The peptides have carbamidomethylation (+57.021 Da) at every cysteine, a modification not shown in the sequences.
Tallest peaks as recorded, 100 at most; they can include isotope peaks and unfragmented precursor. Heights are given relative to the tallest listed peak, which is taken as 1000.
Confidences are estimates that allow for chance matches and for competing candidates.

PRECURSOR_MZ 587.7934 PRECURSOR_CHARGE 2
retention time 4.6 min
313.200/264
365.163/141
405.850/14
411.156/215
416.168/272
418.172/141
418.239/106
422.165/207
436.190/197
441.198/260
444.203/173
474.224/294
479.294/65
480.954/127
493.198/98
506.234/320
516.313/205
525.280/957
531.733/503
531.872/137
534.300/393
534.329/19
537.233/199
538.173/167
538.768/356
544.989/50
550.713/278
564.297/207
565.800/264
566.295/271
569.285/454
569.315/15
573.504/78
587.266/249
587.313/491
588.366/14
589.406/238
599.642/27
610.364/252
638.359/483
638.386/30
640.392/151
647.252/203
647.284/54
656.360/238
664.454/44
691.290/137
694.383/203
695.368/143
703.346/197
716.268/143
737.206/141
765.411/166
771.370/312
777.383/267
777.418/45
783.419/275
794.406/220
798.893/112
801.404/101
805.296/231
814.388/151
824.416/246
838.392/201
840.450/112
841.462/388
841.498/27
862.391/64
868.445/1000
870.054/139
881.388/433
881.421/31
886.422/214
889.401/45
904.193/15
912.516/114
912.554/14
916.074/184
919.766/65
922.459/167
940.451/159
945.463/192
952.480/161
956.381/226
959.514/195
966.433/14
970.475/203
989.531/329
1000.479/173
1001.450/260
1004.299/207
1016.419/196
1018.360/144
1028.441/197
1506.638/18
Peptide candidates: unassigned

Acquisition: The sample was prepared from Mus musculus. Sample conditions: material: sperm; genotype: wild type; extract: urea lysate, trypsin digest. Proteins were subjected to digestion with trypsin. Instrument | timsTOF Pro.